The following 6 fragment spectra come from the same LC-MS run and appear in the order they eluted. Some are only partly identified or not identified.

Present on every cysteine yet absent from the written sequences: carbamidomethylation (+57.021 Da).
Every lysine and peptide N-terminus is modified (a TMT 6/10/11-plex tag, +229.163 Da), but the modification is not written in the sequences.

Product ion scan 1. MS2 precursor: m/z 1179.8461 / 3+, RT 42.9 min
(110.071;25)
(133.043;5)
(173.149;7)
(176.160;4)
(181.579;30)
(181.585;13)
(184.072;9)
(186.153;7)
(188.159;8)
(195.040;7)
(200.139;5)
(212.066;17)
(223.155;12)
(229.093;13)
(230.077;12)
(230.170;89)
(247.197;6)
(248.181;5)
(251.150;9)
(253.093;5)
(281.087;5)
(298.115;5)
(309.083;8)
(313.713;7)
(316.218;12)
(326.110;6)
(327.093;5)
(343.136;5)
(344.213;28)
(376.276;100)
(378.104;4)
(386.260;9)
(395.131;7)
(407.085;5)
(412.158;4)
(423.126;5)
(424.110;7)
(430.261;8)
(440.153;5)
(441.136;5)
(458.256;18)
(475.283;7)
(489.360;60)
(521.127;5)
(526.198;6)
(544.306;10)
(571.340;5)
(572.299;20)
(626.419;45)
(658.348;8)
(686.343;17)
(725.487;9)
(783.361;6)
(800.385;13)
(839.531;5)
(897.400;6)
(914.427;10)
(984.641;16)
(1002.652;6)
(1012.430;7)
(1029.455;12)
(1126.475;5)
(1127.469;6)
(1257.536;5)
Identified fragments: y1 (376.276), y2 (489.360), y3 (626.419), y3++ (313.713), y4 (725.487), y5 (839.531), b1 (344.213), b2 (458.256), b3 (572.299), b4 (686.343), b5 (800.385), b6 (914.427), b7 (1029.455), b9 (1257.536), b5-NH3 (783.361), b6-NH3 (897.400), b7-NH3 (1012.430), b8-NH3 (1126.475), a1 (316.218), a2 (430.261), a3 (544.306), a4 (658.348), internal HI-CO (223.155), internal NN (229.093), internal ND (230.077), internal HI (251.150), internal NNN (343.136), imm(H) (110.071), imm(C(cam)) (133.043), cleaved tag (230.170), b8-NH3 13C (1127.469)
Call: NNNNNNDNNNDNDNICS[Phospho]NSNNNVHIK
Certainty: 0.55
Other candidates: NNNNNNDNNNDNDNICSNS[Phospho]NNNVHIK (confidence 0.40)
The fragments leave the site open.
Taxon: Plasmodium falciparum
Precursor neutral mass: 3536.516 Da

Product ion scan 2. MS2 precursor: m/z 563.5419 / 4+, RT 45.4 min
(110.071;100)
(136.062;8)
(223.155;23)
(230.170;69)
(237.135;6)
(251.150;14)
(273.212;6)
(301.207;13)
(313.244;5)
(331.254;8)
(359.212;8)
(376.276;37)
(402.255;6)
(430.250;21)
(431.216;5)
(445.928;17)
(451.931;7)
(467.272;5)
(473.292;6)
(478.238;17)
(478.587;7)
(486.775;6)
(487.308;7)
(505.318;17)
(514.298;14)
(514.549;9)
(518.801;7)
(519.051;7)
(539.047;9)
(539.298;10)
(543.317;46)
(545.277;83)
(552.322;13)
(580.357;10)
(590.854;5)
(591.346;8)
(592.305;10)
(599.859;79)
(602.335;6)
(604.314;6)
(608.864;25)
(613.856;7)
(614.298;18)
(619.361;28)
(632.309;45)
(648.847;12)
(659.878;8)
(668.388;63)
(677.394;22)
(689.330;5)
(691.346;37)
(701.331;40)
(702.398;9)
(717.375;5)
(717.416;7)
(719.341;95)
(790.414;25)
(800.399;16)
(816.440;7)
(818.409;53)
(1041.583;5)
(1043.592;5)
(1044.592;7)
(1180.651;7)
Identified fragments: y1 (376.276), y2 (505.318), y3 (619.361), y7++ (592.305), y8++ (648.847), y9++ (717.375), y9+++ (478.587), b1 (301.207), b2 (430.250), b3 (545.277), b4 (632.309), b5 (719.341), b6 (818.409), b7++ (478.238), y2-H2O (487.308), y3-NH3 (602.335), y4-H3PO4 (702.398), y5-H3PO4 (816.440), y6-H3PO4++ (486.775), y7-H3PO4++ (543.317), y8-H3PO4++ (599.859), y9-H3PO4++ (668.388), b4-H2O (614.298), b5-H2O (701.331), b6-H2O (800.399), a1 (273.212), a2 (402.255), a4 (604.314), a5 (691.346), a6 (790.414), parent-H3PO4++++ (539.047), internal HI-CO (223.155), internal VH (237.135), internal HI (251.150), imm(H) (110.071), cleaved tag (230.170), parent-H3PO4++++ 13C (539.298)
Call: AEDSSVHIIRNT[Phospho]NEK
Certainty: 0.99
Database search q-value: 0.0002
Taxon: Plasmodium falciparum
Precursor neutral mass: 2250.138 Da

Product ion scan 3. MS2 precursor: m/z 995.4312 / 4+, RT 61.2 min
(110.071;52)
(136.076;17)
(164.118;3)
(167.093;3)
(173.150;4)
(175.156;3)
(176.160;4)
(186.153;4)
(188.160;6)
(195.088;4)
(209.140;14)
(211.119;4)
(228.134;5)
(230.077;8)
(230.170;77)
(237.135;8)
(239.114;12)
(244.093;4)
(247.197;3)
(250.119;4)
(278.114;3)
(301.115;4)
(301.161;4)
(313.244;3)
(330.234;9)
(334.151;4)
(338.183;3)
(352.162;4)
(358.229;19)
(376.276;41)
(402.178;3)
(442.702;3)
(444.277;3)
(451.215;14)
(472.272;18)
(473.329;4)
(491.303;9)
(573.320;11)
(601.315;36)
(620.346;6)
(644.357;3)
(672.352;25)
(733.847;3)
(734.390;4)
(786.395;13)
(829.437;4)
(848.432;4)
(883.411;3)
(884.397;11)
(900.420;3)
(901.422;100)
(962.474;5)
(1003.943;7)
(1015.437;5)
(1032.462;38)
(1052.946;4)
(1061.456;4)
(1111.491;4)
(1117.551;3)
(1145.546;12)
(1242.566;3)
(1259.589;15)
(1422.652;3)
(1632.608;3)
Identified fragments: y1 (376.276), y2 (491.303), y3 (620.346), y4 (734.390), y5 (848.432), y6 (962.474), y10++ (733.847), b1 (358.229), b2 (472.272), b3 (601.315), b4 (672.352), b5 (786.395), b6 (901.422), b7 (1032.462), b8 (1145.546), b9 (1259.589), b10 (1422.652), y15-H3PO4++ (1003.943), y16-H3PO4++ (1061.456), b6-H2O (883.411), b6-NH3 (884.397), b7-NH3 (1015.437), b9-NH3 (1242.566), a1 (330.234), a2 (444.277), a3 (573.320), a4 (644.357), a8 (1117.551), internal HV-CO (209.140), internal TH-CO (211.119), internal LN (228.134), internal ND (230.077), internal HV (237.135), internal TH (239.114), internal NE (244.093), internal NY-CO (250.119), internal NY (278.114), internal AND (301.115), internal THV (338.183), internal HVD (352.162), internal YTH (402.178), imm(H) (110.071), imm(Y) (136.076), cleaved tag (230.170)
Call: QNEANDMLNYTHVDNS[Phospho]NNETSCRNNNEDK
Certainty: 0.85
Other candidates: QNEANDMLNYTHVDNSNNETS[Phospho]CRNNNEDK (confidence 0.05)
The fragments leave the site open.
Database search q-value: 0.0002
Taxon: Plasmodium falciparum
Precursor neutral mass: 3977.696 Da

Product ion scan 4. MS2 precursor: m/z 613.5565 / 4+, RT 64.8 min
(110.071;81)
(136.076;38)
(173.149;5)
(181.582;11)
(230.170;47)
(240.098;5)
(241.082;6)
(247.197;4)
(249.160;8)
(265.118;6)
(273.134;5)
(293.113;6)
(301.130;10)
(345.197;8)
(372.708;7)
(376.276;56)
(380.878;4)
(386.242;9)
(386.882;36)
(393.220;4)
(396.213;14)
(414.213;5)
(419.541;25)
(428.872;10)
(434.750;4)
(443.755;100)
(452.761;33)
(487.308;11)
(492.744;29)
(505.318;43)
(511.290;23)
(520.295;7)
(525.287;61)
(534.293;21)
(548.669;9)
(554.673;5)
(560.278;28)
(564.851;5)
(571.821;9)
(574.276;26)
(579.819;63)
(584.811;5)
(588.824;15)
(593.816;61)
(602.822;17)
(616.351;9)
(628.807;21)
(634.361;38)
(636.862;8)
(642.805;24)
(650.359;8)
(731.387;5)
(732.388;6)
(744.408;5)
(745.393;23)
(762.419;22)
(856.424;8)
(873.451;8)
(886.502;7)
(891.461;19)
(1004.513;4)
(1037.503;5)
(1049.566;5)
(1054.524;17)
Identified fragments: y1 (376.276), y2 (505.318), y3 (634.361), y4 (762.419), y5 (891.461), y6 (1054.524), b1 (345.197), b4++ (492.744), b5++ (574.276), b6++ (642.805), b6+++ (428.872), y2-H2O (487.308), y3-H2O (616.351), y4-H2O (744.408), y4-NH3 (745.393), y4-H2O++ (372.708), y5-H2O (873.451), y6-NH3 (1037.503), b3-H3PO4++ (386.242), b4-H3PO4 (886.502), b4-H3PO4++ (443.755), b5-H3PO4 (1049.566), b5-H3PO4++ (525.287), b6-H3PO4++ (593.816), b7-H3PO4++ (650.359), internal YE-CO (265.118), internal YH-CO (273.134), internal YE (293.113), internal YH (301.130), internal YHI (414.213), imm(H) (110.071), imm(Y) (136.076), cleaved tag (230.170)
Call: DKS[Phospho]DYHIYEQEEK
Certainty: 0.99
Taxon: Plasmodium falciparum
Precursor neutral mass: 2450.197 Da

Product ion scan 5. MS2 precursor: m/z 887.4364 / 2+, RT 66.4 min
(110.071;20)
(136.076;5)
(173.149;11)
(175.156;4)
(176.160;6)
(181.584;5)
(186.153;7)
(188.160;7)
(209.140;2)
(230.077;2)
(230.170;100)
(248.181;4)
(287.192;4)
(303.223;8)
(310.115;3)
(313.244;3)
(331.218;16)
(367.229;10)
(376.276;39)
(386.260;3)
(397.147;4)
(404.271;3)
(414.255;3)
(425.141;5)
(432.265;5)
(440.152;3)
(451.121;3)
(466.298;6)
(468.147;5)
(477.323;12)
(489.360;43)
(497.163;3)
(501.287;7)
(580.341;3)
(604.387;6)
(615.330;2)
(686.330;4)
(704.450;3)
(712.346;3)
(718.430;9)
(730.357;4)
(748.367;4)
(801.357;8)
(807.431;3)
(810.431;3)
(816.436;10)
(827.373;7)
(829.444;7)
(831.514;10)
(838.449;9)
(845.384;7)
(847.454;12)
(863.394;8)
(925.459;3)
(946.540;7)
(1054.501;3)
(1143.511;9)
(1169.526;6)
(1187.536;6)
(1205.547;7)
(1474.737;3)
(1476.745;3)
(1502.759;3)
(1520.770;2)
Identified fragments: y1 (376.276), y2 (489.360), y3 (604.387), y4 (718.430), y5 (831.514), y6 (946.540), b1 (331.218), b2 (432.265), b2-H2O (414.255), b3-H3PO4 (501.287), b4-H3PO4 (615.330), b5-H3PO4 (730.357), b6-H3PO4 (845.384), b9-H3PO4 (1187.536), a1 (303.223), a2 (404.271), parent-H3PO4++ (838.449), cleaved tag (230.170)
Call: TTS[Phospho]NDDINDIK
Certainty: 0.98
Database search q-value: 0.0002
Taxon: Plasmodium falciparum
Precursor neutral mass: 1772.858 Da

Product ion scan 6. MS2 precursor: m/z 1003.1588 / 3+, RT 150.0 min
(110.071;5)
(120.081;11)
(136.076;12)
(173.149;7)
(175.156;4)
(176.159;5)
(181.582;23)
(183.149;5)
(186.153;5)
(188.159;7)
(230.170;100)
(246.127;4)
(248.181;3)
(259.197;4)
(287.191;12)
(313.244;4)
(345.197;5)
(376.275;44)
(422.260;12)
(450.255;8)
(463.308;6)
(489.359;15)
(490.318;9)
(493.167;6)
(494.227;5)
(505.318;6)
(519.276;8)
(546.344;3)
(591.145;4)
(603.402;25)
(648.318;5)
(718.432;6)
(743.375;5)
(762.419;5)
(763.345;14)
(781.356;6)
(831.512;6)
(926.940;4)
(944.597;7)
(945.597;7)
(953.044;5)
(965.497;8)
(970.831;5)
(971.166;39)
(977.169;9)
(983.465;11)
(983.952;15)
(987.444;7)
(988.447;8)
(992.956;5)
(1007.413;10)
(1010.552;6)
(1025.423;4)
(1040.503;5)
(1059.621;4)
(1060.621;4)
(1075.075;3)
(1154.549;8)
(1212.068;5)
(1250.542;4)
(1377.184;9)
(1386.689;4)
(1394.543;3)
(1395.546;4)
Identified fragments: y1 (376.275), y2 (489.359), y3 (603.402), y4 (718.432), y5 (831.512), y6 (944.597), y7 (1059.621), b1 (287.191), b2 (450.255), b3-H3PO4 (519.276), b4-H3PO4 (648.318), b5-H3PO4 (763.345), b7-H3PO4 (1007.413), b10-H3PO4 (1394.543), a1 (259.197), a2 (422.260), imm(Y) (136.076), cleaved tag (230.170), y6 13C (945.597), y7 13C (1060.621), b10-H3PO4 13C (1395.546)
Call: GYS[Phospho]EDEDEEEVKDIIDNLK
Certainty: 0.99
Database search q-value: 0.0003
Taxon: Plasmodium falciparum
Precursor neutral mass: 3006.455 Da

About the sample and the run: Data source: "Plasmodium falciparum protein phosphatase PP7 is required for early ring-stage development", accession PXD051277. The sample was obtained from Plasmodium falciparum 3D7. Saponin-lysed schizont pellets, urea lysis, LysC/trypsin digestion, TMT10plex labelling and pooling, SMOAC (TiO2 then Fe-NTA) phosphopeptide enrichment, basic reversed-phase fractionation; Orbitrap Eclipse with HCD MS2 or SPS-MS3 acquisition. Conditions of this sample: strain: 3D7 DiCre PP7-HA:loxP; material: schizonts (saponin-lysed parasite pellet); medium: RPMI 1640 with Albumax II in human erythrocytes; extract: SMOAC phosphopeptide enrichment, basic reversed-phase fractionation; tmt channels: vehicle (DMSO) vs rapamycin-induced PP7 disruption, 5 each; fraction: fraction 4. The proteins were cleaved with trypsin. MS2 spectra: HCD, acquired on Orbitrap Eclipse.